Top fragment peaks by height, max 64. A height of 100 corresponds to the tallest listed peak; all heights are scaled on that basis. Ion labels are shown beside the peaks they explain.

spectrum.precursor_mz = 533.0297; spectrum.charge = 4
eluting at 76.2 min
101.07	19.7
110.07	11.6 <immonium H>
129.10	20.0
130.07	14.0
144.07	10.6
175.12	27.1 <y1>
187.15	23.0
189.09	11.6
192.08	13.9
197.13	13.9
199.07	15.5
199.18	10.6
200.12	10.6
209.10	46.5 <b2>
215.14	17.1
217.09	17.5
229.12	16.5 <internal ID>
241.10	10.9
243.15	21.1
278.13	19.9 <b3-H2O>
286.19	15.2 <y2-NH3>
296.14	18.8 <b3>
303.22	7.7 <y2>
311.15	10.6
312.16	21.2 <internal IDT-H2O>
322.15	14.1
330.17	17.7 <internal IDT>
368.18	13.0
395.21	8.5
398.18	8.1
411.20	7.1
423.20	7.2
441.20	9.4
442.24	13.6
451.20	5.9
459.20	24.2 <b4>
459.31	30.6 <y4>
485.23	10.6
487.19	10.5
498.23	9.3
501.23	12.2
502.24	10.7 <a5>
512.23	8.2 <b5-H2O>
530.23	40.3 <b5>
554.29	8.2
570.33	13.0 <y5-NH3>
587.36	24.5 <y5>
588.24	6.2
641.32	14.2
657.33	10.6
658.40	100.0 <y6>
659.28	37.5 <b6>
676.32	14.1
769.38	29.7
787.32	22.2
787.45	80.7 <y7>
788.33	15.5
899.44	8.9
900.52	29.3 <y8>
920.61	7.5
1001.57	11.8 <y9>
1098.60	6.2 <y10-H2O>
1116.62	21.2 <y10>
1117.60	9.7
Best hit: AHSYAEQLIDTLEAQGVKR, probability 0.99
PTMs: none; Molecular formula: C92H149N27O31; Error: -0.7 ppm; Matched intensity: 55%; Bond coverage: 14 of 18; Observed mass: 2128.090 Da; Order not shown by the fragments: A1-H2, Q7-I9, G16-V17

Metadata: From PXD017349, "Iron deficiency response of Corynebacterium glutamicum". Origin (species): Corynebacterium glutamicum ATCC 13032. The sample: strain: ATCC 13032; genotype: wild type; material: cells; medium: glucose minimal medium; time: late exponential phase; treatment: regular iron; dose: 36 µM iron. Protein digestion was performed with trypsin. The mass spectrometer used for acquisition was TripleTOF 6600.